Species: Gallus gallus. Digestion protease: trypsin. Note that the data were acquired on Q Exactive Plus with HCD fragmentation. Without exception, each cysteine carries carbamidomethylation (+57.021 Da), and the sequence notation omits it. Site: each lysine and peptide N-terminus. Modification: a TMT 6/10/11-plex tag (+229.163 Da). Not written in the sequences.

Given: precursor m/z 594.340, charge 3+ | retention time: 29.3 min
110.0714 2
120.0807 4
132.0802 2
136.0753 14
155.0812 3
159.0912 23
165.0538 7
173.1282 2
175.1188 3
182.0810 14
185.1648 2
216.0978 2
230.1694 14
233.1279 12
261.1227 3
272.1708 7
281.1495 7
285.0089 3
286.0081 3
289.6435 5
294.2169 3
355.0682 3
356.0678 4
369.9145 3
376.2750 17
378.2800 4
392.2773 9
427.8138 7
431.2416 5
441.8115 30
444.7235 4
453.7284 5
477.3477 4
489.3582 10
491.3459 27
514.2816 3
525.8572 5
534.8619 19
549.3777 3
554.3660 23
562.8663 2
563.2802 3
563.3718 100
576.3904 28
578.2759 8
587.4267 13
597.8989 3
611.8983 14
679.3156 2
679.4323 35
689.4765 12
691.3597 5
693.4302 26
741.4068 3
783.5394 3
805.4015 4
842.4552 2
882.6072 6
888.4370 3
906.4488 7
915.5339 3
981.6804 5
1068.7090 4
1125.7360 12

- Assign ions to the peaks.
  376.2750: y1, 489.3582: y2, 576.3904: y3, 689.4765: y4, 431.2416: b2, 578.2759: b3, 691.3597: b4, 805.4015: b5, 906.4488: b6, 514.2816: b3-CH4SO, 741.4068: b5-CH4SO, 842.4552: b6-CH4SO, 888.4370: b6-H2O, 159.0912: immonium W, 230.1694: cleaved tag

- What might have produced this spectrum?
  SNM[+15.9949]LNTWISLK
Confidence: high, 99%

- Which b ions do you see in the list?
  b2, b3, b4, b5 and b6.

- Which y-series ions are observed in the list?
  y1, y2, y3 and y4.

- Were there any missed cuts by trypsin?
  There are none.